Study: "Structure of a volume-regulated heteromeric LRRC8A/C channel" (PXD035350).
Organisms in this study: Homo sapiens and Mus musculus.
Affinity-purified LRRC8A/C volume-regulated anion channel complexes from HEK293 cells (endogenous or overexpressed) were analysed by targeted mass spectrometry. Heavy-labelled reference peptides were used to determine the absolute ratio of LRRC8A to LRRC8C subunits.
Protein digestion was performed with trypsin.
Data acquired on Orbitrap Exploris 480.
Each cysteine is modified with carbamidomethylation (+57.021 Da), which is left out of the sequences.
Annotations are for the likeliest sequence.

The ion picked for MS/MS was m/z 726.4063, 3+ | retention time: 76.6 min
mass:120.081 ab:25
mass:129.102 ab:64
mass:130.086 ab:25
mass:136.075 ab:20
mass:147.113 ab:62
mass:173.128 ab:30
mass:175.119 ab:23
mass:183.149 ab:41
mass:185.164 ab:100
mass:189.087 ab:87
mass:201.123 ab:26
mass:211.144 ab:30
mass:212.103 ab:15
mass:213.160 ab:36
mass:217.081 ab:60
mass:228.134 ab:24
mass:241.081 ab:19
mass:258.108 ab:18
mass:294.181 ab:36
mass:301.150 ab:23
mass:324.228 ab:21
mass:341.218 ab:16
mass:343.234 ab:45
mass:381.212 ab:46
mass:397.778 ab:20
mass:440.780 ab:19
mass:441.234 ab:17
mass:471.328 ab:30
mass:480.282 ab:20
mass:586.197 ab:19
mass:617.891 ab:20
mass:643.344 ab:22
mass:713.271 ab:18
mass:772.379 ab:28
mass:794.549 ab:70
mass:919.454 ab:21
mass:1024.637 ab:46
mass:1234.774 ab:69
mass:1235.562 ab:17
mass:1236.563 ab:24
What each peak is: 147.11: y1 +K, 343.23: y3 +PV, 471.33: y4 +K, 794.55: y7 +PII, 397.78: y7 2+, 1024.64: y9 +TE, 1234.77: y11 +PL, 617.89: y11 2+, 213.16: b2 +IV, 341.22: b3 +Q, 129.10: y1-H2O, 130.09: y1-NH3, 185.16: a2, 324.23: int PII, 441.23: int PLTE
Possible sequences:
- IVQEEDTQPLTEPIIKPVK (very likely)
Molecular formula: C98H165N23O32; Monoisotopic mass: 2176.1991 Da; Intensity explained: 47%; Cleavages seen: 8 of 18; Observed mass: 2176.197 Da; Peptide ends: one end was not made by the enzyme; Stretches of unproven order: I1-V2, E4-Q8, P9-L10, T11-E12, P13-I15, P17-V18